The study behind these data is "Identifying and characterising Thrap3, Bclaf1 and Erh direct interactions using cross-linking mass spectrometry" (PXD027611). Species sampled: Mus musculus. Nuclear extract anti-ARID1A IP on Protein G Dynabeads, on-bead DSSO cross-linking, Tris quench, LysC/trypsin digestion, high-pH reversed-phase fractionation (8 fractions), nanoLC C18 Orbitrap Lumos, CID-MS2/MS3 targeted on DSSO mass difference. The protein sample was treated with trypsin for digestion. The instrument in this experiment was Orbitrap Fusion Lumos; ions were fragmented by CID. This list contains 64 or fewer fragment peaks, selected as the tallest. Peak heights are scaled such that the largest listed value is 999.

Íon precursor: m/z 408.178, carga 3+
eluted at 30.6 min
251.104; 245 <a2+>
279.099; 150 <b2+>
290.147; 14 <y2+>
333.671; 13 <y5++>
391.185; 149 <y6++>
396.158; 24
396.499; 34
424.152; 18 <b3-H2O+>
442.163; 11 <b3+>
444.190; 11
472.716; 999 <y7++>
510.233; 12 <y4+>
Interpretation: DYYDRGYDR - 0.99
PTMs: none
Chemical formula: C53H71N15O19
Bonds covered: 5 of 8
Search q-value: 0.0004
Protein: Transformer-2 protein homolog beta (Tra2b, P62996)
Position in protein: 220-228
Observed mass: 1221.512 Da
Order not shown by the fragments: D1-Y2, G6-Y7, D8-R9